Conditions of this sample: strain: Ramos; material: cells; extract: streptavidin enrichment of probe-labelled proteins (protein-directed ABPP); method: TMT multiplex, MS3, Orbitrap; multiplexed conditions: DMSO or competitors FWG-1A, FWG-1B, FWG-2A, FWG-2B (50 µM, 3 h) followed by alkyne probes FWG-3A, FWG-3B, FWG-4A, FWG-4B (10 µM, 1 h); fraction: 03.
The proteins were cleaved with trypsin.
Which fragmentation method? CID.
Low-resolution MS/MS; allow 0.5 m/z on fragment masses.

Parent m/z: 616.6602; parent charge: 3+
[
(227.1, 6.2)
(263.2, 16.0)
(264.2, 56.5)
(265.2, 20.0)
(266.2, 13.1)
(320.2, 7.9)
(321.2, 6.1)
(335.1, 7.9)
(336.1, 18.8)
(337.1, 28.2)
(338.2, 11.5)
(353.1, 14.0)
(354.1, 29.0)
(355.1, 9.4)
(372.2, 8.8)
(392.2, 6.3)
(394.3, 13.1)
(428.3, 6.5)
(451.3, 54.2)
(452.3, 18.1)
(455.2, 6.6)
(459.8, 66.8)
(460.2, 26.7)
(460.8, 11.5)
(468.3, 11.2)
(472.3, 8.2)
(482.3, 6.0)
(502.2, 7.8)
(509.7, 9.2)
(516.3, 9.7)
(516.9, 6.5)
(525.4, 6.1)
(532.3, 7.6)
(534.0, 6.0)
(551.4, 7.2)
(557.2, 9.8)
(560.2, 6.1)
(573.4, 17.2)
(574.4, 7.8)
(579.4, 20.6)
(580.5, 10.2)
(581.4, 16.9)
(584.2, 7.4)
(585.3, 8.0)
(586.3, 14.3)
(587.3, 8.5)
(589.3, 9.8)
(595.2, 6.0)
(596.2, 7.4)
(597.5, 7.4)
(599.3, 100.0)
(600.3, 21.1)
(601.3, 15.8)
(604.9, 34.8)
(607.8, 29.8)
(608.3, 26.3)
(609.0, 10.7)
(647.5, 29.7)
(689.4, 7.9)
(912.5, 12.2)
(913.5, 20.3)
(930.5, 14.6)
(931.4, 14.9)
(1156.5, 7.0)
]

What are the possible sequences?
{"NTNAAEESLPEIQK[TMTpro]": "99%"}

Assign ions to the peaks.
[(451.3, "y1"), (452.3, "y1+i"), (455.2, "b5-NH3"), (459.8, "y5(2+)"), (472.3, "b5"), (516.3, "y6(2+)"), (560.2, "y7(2+)"), (579.4, "y2"), (580.5, "y2+i"), (584.2, "b6-NH3"), (912.5, "b9-H2O"), (930.5, "b9"), (1156.5, "b11")]